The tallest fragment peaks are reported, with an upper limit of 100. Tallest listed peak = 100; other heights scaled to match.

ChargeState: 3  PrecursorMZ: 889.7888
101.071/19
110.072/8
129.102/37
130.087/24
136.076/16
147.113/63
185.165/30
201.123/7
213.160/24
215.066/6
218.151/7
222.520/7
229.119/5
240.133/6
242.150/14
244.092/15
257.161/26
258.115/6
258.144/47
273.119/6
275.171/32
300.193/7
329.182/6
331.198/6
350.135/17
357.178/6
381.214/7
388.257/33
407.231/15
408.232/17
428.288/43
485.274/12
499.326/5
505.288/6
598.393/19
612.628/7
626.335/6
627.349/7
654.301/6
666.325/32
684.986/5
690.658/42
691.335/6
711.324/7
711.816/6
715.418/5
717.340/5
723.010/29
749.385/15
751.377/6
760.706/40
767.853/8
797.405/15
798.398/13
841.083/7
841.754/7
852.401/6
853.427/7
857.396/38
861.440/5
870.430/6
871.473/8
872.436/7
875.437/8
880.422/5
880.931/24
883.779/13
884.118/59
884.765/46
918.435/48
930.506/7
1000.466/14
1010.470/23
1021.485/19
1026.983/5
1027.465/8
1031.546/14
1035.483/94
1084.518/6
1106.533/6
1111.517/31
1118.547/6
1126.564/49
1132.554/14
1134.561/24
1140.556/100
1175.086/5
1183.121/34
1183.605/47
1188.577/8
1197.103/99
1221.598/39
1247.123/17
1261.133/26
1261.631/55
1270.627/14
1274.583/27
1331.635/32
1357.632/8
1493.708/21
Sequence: RYEFQGNHFQVTRGDYAPILQK (45%) / RYEFQGNHFQVTRGDYAPIIQK (45%)
Leucine and isoleucine cannot be told apart here.
Peak identities (top candidate): y1 +K = 147.113, y2 +Q = 275.171, y3 +L = 388.257, y5 +PI = 598.393, b10++ = 654.301, b15++ = 918.435, b17++ +YA = 1035.483, b19++ +PI = 1140.556, b20++ +L = 1197.103, b21++ +Q = 1261.133, y1-H2O = 129.102, y1-NH3 = 130.087, y2-H2O = 257.161, y2-NH3 = 258.144, y7-NH3++ = 408.232, y8-NH3 = 930.506, y21-H2O++ = 1247.123, b14-NH3++ = 852.401, b17-NH3++ = 1026.983, b20-NH3++ = 1188.577, parent-H2O+++ = 883.779, parent-NH3+++ = 884.118, int QVT = 329.182, int DYA = 350.135, imm(Q) = 101.071, imm(H) = 110.072, imm(Y) = 136.076, b21++ iso1 = 1261.631

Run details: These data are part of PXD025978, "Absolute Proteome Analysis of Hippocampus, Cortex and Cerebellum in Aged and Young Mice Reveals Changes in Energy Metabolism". Sample organism: Mus musculus. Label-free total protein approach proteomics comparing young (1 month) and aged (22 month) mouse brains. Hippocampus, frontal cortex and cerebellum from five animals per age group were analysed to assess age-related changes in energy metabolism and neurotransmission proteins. Sample details: strain: C57BL/10J; extract: SDS lysate, MED FASP LysC and trypsin digest. Cleaved with trypsin. For these measurements the instrument was Q Exactive HF and fragmentation was done by HCD.